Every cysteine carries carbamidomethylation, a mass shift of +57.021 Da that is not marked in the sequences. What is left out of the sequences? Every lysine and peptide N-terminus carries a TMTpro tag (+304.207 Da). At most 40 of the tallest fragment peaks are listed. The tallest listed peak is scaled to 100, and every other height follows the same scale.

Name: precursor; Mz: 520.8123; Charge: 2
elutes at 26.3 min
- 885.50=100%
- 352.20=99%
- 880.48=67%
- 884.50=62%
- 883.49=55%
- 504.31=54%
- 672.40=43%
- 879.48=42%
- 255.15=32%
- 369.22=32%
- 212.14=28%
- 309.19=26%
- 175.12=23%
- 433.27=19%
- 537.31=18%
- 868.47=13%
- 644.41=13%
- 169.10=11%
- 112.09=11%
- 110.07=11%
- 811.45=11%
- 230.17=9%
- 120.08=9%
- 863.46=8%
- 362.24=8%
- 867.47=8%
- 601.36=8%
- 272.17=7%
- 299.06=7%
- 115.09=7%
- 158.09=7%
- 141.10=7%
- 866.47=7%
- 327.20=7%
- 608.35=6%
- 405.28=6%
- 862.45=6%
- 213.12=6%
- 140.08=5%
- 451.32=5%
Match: GAAPAPPR (99%)
Modifications: only the fixed ones
Chemical formula: C40[13C]7H78N12[15N]2O12
Calculated monoisotopic mass: 1039.6099 Da
Bond coverage: 7 of 7
Protein: Treacle protein (TCOF1, Q13428)
Organism: Homo sapiens
Stretches of unproven order: none
Fragment matches:
- 885.50=100% (n/a)
- 352.20=99% (y3-NH3)
- 880.48=67% (n/a)
- 884.50=62% (n/a)
- 883.49=55% (n/a)
- 504.31=54% (b3)
- 672.40=43% (b5)
- 879.48=42% (n/a)
- 255.15=32% (y2-NH3)
- 369.22=32% (y3)
- 212.14=28% (n/a)
- 309.19=26% (n/a)
- 175.12=23% (y1)
- 433.27=19% (b2)
- 537.31=18% (y5)
- 868.47=13% (n/a)
- 644.41=13% (a5)
- 169.10=11% (AP internal)
- 112.09=11% (imm R-NH3)
- 110.07=11% (n/a)
- 811.45=11% (n/a)
- 230.17=9% (n/a)
- 120.08=9% (n/a)
- 863.46=8% (n/a)
- 362.24=8% (b1)
- 867.47=8% (n/a)
- 601.36=8% (b4)
- 272.17=7% (y2)
- 299.06=7% (n/a)
- 115.09=7% (n/a)
- 158.09=7% (y1-NH3)
- 141.10=7% (AP-CO internal)
- 866.47=7% (n/a)
- 327.20=7% (n/a)
- 608.35=6% (y6)
- 405.28=6% (a2)
- 862.45=6% (n/a)
- 213.12=6% (n/a)
- 140.08=5% (n/a)
- 451.32=5% (n/a)

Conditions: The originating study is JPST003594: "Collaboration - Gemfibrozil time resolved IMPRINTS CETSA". The sample analysed here came from Homo sapiens. Experimental condition: strain: PC3; fraction: 5. Protease for the digest: trypsin. Measured on Q Exactive (HCD).